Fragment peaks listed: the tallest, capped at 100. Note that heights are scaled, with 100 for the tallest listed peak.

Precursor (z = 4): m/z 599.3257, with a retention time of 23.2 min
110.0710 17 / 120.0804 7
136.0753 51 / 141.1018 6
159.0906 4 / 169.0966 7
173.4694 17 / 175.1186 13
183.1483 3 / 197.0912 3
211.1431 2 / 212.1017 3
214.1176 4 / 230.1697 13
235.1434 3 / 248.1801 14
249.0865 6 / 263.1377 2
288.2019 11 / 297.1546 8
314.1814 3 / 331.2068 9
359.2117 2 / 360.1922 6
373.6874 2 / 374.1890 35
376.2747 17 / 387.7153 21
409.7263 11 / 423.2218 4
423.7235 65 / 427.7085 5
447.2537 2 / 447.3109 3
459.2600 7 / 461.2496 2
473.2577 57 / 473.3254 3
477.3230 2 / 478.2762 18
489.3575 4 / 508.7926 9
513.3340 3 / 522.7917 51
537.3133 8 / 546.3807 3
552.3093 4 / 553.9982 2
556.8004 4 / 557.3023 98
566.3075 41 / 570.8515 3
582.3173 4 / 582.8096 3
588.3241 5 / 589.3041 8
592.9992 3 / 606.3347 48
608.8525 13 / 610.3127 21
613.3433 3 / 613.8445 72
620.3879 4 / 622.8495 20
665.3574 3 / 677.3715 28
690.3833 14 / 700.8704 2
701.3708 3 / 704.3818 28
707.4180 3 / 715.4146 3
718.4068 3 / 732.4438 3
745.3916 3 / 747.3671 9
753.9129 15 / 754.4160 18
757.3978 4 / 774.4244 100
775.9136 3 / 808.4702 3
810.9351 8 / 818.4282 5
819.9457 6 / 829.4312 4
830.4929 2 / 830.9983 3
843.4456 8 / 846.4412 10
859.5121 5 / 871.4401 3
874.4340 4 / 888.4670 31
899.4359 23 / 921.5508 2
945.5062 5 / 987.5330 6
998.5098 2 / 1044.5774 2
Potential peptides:
1. [TMT6plex]-ENHHVVVSLYVNPAQFGVR (99%)
Modifications: a TMT 6/10/11-plex tag on the N-terminus
Elemental formula: C106[13C]4H169N30[15N]O29
Precursor mass error: -2.9 ppm
Matched intensity: 76%
Bonds covered: 17 of 18
Protein's organism: Chaetomium thermophilum
Measured neutral mass: 2393.274 Da
Peak annotations:
m/z 110.0710: imm(H)
m/z 120.0804: imm(F)
m/z 136.0753: imm(Y)
m/z 141.1018: int PA-CO
m/z 169.0966: int PA
m/z 175.1186: y1
m/z 212.1017: int NP
m/z 214.1176: int VN
m/z 230.1697: intact tag
m/z 235.1434: int YV-CO
m/z 263.1377: int YV
m/z 297.1546: int PAQ
m/z 314.1814: y3-NH3
m/z 331.2068: y3
m/z 359.2117: b1
m/z 374.1890: b4^2
m/z 387.7153: y7^2
m/z 423.7235: b5^2
m/z 461.2496: y4-NH3
m/z 473.2577: b2
m/z 478.2762: y4
m/z 522.7917: b7^2
m/z 557.3023: b8-H2O^2
m/z 566.3075: b8^2
m/z 582.3173: a3
m/z 589.3041: y5-NH3
m/z 606.3347: y5
m/z 610.3127: b3
m/z 613.8445: b9-H2O^2
m/z 622.8495: b9^2
m/z 677.3715: y6
m/z 704.3818: b10^2
m/z 747.3671: b4
m/z 753.9129: b11^2
m/z 754.4160: b11^2 isotope
m/z 757.3978: y7-NH3
m/z 774.4244: y7
m/z 810.9351: b12^2
m/z 846.4412: b5
m/z 871.4401: y8-NH3
m/z 888.4670: y8
m/z 945.5062: b6
m/z 987.5330: y9
m/z 1044.5774: b7

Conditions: The sample material stems from Thermochaetoides thermophila. Peptides were produced with trypsin as the protease. Fragmentation by HCD; spectra measured on Q Exactive Plus.